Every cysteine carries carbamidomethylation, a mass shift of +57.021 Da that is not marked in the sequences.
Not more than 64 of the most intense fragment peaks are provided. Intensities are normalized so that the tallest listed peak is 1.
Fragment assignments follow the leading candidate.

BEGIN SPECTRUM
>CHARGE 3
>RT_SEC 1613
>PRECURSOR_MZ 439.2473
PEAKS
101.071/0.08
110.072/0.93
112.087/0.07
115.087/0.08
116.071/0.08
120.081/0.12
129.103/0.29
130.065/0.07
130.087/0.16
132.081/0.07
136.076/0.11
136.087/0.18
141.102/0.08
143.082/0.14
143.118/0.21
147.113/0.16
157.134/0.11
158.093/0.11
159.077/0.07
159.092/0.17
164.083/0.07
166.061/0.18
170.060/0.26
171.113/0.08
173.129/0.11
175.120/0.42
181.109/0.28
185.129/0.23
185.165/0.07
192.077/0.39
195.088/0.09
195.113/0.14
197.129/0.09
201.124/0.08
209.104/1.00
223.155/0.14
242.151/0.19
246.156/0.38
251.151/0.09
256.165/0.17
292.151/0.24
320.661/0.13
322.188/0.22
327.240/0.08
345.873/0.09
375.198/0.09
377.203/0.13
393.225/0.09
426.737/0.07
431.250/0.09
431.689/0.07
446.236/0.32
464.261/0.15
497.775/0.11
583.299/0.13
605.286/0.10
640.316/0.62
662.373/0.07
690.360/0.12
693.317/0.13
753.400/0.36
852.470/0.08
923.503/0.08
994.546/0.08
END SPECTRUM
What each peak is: 175.120 y(1), 246.156 y(2), 375.198 y(3), 446.236 y(4), 583.299 y(5), 292.151 y(5)^2, 640.316 y(6), 320.661 y(6)^2, 753.400 y(7), 377.203 y(7)^2, 852.470 y(8), 426.737 y(8)^2, 923.503 y(9), 994.546 y(10), 497.775 y(10)^2, 209.104 b(2), 322.188 b(3), 393.225 b(4), 464.261 b(5), 158.093 y(1)-17, 181.109 a(2), 115.087 AA-28 internal, 143.082 AA internal, 143.118 AV-28 internal, 157.134 IA-28 internal, 171.113 AV internal, 185.129 IA internal, 195.088 GH internal, 223.155 HI-28 internal, 242.151 AAV internal, 251.151 HI internal, 256.165 IAA internal, 110.072 H immonium, 112.087 R-17 immonium
What it could be:
  AHIAAVLGHAEAR (confidence 99%)
Molecular formula: C57H94N20O16; Mass error: +3.3 ppm; Matched intensity: 67%; Bond coverage: 11 of 12; Neutral mass: 1314.720 Da

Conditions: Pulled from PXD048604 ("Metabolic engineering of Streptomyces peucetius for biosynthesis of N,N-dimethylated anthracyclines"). Taxon: Streptomyces peucetius subsp. caesius. The enzyme used for digestion was trypsin. Acquired on Q Exactive HF with HCD.